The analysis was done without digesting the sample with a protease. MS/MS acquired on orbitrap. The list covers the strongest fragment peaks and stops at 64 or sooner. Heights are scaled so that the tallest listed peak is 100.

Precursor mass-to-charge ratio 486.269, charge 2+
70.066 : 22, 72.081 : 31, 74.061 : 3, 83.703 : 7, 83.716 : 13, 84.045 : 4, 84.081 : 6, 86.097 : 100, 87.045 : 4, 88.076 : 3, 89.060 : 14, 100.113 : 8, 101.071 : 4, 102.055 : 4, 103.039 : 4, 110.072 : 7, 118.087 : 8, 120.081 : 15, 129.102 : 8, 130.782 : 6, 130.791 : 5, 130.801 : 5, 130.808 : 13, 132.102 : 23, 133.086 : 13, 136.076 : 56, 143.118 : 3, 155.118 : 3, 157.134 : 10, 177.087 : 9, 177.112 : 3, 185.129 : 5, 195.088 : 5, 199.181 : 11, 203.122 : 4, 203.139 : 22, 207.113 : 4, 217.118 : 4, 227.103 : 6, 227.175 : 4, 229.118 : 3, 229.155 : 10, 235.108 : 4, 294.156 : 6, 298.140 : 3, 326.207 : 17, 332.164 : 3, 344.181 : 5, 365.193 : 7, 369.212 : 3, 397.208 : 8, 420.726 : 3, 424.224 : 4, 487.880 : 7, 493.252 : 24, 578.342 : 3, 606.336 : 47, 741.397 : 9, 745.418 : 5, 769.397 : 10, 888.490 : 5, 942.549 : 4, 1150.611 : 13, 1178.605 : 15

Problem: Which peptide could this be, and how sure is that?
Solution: GHVAQIYAI
Assignment confidence: 99%

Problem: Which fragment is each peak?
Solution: 132.10 [y1], 203.14 [y2], 195.09 [b2], 294.16 [b3], 365.19 [b4], 493.25 [b5], 606.34 [b6], 769.40 [b7], 420.73 [b8 2+], 185.13 [y2-H2O], 578.34 [a6], 207.11 [internal-YA-CO], 235.11 [internal-YA], 72.08 [imm(V)], 84.05 [imm(Q-NH3)], 86.10 [imm(L/I)], 101.07 [imm(Q)], 110.07 [imm(H)], 136.08 [imm(Y)]

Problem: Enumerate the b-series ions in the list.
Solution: b2, b3, b4, b5, b6, b7 and b8.

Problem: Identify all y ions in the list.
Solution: y1 and y2.